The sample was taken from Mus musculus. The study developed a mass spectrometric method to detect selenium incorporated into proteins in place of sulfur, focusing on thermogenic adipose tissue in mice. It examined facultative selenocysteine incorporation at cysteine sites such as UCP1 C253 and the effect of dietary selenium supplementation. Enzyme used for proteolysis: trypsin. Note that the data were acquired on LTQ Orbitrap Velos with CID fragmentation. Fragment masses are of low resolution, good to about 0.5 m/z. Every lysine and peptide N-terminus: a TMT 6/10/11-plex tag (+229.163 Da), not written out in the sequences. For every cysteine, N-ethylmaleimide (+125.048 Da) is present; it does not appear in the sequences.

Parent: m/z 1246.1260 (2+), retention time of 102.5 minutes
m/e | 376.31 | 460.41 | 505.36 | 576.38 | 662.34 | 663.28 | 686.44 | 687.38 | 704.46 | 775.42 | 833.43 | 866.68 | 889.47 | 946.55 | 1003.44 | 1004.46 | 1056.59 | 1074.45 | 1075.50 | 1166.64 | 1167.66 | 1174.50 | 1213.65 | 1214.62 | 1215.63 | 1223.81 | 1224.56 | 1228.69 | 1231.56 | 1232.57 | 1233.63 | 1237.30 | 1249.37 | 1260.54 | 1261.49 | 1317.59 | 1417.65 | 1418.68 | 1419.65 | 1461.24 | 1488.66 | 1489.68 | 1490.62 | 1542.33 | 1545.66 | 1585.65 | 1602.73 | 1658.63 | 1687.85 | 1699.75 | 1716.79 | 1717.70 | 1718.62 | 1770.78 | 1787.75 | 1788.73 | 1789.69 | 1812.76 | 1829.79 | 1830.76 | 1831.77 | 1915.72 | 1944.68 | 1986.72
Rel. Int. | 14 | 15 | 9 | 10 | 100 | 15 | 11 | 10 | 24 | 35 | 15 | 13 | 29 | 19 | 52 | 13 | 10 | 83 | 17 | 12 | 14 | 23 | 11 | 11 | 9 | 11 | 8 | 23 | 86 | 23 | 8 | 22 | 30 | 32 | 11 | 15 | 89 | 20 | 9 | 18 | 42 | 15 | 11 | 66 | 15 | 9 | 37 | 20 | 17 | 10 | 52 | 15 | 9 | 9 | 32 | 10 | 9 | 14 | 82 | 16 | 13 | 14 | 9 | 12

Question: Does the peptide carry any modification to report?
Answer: No, none to report.

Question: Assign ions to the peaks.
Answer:
mz,ion
376.31,y1 +K
505.36,y2 +E
576.38,y3 +A
704.46,y4 +Q
833.43,y5 +E
946.55,y6 +L
1174.50,y7 +C
1231.56,y8 +G
1417.65,y9 +W
1488.66,y10 +A
1602.73,y11 +N
1716.79,y12 +N
1829.79,y13 +I
662.34,b4
775.42,b5 +I
889.47,b6 +N
1003.44,b7 +N
1074.45,b8 +A
1260.54,b9 +W
1317.59,b10 +G
1545.66,b11 +C
1658.63,b12 +L
1787.75,b13 +E
1915.72,b14 +Q
1986.72,b15 +A
686.44,y4-18
1213.65,y8-18
1585.65,y11-17
1699.75,y12-17
1812.76,y13-17
1770.78,b13-17
1237.30,precursor-18^2
663.28,b4 iso1
1004.46,b7 iso1
1075.50,b8 iso1
1214.62,y8-18 iso1
1232.57,y8 iso1
1261.49,b9 iso1
1418.68,y9 iso1
1489.68,y10 iso1
1717.70,y12 iso1
1788.73,b13 iso1
1830.76,y13 iso1

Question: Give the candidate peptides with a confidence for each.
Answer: MVSDINNAWGCLEQAEK (confidence 99%)

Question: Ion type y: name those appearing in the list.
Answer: y1, y2, y3, y4, y5, y6, y7, y8, y9, y10, y11, y12 and y13.

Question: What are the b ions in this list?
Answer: b4, b5, b6, b7, b8, b9, b10, b11, b12, b13, b14 and b15.